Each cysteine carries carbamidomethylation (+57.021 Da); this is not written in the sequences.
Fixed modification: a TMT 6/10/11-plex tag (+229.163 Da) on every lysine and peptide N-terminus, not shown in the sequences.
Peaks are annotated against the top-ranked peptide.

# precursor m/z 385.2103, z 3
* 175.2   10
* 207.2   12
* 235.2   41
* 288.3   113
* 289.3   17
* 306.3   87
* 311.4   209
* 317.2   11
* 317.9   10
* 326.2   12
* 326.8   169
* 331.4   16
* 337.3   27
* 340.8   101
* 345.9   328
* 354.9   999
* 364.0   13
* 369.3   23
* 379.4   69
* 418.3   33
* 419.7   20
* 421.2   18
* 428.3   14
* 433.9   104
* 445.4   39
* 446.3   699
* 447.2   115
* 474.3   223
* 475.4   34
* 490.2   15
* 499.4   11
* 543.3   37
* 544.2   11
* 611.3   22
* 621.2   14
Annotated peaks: 288.3: y2 +IR | 474.3: y4 +GE | 611.3: y5 +H | 306.3: y5(2+) | 354.9: y6(2+) +P | 446.3: b2 +SE | 543.3: b3 +P | 340.8: b4(2+) +H | 369.3: b5(2+) +G | 433.9: b6(2+) +E | 345.9: y6-H2O(2+) | 418.3: a2 | 379.4: precursor-H2O(3+) | 447.2: b2 M+1 | 475.4: y4 M+1 | 544.2: b3 M+1
Ranking:
1. SEPHGEIR (confidence 99%)
Modifications: only the fixed ones | Chemical formula: C46[13C]4H81N14[15N]O16 | Theoretical neutral mass: 1152.6090 Da | Matched intensity: 82% | Cleavages seen: 5 of 7 | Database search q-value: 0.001 | Neutral mass: 1152.609 Da | Order not shown by the fragments: S1-E2, I7-R8

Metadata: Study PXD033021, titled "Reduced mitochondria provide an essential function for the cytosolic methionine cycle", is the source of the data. In terms of species, the sample is from Paratrimastix pyriformis. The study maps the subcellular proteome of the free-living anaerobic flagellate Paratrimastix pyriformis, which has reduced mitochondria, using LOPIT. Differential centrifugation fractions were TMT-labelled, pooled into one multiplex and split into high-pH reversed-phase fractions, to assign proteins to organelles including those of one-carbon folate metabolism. Experimental condition: material: cells; tmt channels: differential centrifugation subcellular fractions (LOPIT). The protein sample was treated with trypsin for digestion. Instrument: Orbitrap Fusion, CID. Fragment masses are of low resolution, good to about 0.5 m/z.